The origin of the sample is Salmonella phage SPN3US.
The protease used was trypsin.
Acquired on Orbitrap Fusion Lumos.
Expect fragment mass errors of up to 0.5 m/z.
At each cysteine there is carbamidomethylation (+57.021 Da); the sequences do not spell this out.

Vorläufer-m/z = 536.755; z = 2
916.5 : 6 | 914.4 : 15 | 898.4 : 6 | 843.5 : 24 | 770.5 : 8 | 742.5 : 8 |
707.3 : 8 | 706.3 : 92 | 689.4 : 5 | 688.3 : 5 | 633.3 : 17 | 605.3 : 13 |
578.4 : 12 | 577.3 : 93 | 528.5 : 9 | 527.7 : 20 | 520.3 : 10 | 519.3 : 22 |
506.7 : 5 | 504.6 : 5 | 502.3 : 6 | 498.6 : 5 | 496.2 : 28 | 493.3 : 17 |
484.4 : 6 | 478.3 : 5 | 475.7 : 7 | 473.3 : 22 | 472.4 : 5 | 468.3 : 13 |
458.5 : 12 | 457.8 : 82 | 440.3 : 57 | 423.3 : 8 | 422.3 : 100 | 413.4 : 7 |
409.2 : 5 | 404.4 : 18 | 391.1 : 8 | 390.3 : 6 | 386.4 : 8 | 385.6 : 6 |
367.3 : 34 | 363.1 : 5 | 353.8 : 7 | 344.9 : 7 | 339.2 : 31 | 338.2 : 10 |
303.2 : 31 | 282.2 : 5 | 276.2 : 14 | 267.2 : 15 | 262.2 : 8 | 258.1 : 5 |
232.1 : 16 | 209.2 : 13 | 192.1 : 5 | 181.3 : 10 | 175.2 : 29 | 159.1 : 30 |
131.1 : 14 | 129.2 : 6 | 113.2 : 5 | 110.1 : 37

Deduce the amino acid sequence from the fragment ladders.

The precursor sits at m/z 536.755 with charge 2+, so the neutral mass is 1071.495 Da.

Reading from the C-terminal end, the y series starts at water plus a proton (19.018):
y1 175.2: +156.2 = R
y2 232.1: +56.9 = G
y3 303.2: +71.1 = A
y4 440.3: +137.1 = H
y5 577.3: +137.0 = H
y6 706.3: +129.0 = E
y7 843.5: +137.2 = H
y8 914.4: +70.9 = A
Difference between MH+ and the last y ion: 158.1 = perhaps A + S, or G + T (order unknown)

Stepping through the b ions from the N-terminus, beginning from a proton (1.007):
b2 159.1: +158.1 = perhaps A + S, or G + T (order unknown)
b4 367.3: +208.2 = perhaps A + H (order unknown)
b5 496.2: +128.9 = E
b6 633.3: +137.1 = H
b7 770.5: +137.2 = H
b ion 898.4: +127.9 = perhaps K/Q, or A + G (order unknown)
Step from the last b ion to MH+ less water: 156.1 = R

The steps fix <gap 158.1>AHEHHAGR, where a mass stands for residues that they leave open.

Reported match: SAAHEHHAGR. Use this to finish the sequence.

158.1: SA, 158.069 by calculation
The peptide's calculated mass is 1071.496 Da.

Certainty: 99%
Marked peaks: 422.3 [y4-18 or y7^2]; 577.3 [y5]; 706.3 [y6]; 457.8 [y8^2]; 440.3 [y4]; 110.1 [immonium H]; 367.3 [b4]; 303.2 [y3]; 339.2 [a4]; 159.1 [b2]; 175.2 [y1]; 496.2 [b5]; 843.5 [y7]; 527.7 [p-18^2]; 633.3 [b6]; 493.3 [y9^2]; 232.1 [y2]; 914.4 [y8]; 131.1 [a2]; 605.3 [a6]; 578.4 [y5 M+1]; 707.3 [y6 M+1]; 770.5 [b7]; 353.8 [y6^2]; 898.4 [b9]; 689.4 [y6-17]; 688.3 [y6-18]; 478.3 [b5-18]